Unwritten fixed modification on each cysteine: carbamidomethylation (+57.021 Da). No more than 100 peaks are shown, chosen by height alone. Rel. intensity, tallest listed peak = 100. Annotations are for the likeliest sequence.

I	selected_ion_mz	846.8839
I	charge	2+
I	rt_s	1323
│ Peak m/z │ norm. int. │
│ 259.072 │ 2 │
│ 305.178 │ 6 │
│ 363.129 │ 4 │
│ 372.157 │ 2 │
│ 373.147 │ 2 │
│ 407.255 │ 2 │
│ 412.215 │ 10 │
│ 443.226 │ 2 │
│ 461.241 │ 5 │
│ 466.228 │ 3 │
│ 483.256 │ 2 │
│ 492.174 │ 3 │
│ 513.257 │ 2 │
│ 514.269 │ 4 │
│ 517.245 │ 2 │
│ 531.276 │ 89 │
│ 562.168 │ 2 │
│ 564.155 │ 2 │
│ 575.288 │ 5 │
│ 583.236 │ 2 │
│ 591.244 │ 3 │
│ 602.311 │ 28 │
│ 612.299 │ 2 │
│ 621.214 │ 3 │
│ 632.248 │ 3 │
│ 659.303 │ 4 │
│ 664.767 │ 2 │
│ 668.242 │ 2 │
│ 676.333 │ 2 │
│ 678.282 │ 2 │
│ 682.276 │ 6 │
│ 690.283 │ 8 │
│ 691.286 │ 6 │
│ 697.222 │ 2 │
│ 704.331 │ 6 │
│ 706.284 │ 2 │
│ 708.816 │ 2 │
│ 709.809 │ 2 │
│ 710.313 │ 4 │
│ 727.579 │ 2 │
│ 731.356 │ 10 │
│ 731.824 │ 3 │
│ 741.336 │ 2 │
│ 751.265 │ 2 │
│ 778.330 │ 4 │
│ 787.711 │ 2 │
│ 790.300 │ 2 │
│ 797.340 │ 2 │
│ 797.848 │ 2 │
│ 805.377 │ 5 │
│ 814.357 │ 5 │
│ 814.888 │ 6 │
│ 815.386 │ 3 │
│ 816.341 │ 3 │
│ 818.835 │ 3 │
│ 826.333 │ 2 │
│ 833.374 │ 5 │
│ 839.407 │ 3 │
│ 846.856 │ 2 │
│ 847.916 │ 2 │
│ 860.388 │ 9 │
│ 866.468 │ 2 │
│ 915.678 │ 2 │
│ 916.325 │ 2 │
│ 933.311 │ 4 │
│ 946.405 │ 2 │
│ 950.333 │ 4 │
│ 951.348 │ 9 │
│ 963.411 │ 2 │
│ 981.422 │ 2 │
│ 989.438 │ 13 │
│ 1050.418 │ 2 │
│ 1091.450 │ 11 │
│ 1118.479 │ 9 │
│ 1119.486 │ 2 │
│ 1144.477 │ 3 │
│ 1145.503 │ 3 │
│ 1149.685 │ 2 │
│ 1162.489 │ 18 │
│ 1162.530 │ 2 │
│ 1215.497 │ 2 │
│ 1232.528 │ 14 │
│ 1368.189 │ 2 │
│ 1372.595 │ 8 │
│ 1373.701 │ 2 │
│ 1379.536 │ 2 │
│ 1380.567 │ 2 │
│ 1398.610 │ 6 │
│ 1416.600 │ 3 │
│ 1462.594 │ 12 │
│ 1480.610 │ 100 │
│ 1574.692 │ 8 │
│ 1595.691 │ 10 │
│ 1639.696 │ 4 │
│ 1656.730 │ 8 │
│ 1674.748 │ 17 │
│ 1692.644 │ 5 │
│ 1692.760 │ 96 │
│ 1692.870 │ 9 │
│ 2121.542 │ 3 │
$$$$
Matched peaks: 483.256 is b4-H2O, 602.311 is b5, 682.276 is y12-NH3++, 704.331 is y6, 731.356 is b6, 816.341 is y7-NH3, 833.374 is y7, 860.388 is b7, 989.438 is b8, 1091.450 is y9, 1380.567 is y12, 1692.760 is parent
Ranking: {"RRGMTEEEPTDESR": 0.90}
Mods: none; Precursor error: -0.0 ppm; Cleavages seen: 5 of 13; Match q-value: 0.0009; Residues whose order the peaks leave open: G3-T5, P9-R14

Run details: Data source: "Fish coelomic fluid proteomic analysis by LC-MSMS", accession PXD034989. Proteins were cut into peptides with trypsin. Acquired on timsTOF Pro.